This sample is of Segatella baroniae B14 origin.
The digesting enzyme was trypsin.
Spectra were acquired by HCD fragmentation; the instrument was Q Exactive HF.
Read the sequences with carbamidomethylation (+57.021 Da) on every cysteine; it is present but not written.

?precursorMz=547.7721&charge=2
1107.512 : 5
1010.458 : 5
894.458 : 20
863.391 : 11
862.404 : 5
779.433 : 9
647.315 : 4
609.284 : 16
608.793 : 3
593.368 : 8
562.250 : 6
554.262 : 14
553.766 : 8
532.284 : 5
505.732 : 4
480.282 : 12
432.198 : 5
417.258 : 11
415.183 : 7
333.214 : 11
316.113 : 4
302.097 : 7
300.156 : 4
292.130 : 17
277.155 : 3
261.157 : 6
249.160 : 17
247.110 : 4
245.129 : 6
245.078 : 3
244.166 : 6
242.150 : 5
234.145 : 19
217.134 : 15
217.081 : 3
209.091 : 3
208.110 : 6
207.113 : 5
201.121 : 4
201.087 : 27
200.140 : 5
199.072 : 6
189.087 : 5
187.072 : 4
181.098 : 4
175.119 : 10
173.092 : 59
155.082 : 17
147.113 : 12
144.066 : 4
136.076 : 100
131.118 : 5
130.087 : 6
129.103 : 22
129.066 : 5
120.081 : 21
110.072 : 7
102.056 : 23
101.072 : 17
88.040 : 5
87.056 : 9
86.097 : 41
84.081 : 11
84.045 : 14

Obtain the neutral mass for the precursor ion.
The calculation (m/z − 1.00728) × 2 returns 1093.530 Da.

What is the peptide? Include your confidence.
AEDGELFVSK
Match confidence: 0.99

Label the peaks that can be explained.
84.045 is imm. E-H2O, 84.081 is imm. K-NH3, 86.097 is imm. L/I, 88.040 is imm. D, 102.056 is imm. E, 120.081 is imm. F, 129.103 is y1-H2O, 130.087 is y1-NH3, 147.113 is y1, 173.092 is a2, 201.087 is b2, 234.145 is y2, 300.156 is int GEL, 302.097 is int EDG, 316.113 is b3, 333.214 is y3, 415.183 is int DGEL, 480.282 is y4, 593.368 is y5, 779.433 is y7, 894.458 is y8
Probable second peptide in the scan: GAYIQPFSENDKNR, 3+, precursor 546.93. Ions: 129.066 is b2, 175.119 is y1, 292.130 is b3, 417.258 is y3, 532.284 is y4, 862.404 is y7, 1107.512 is b10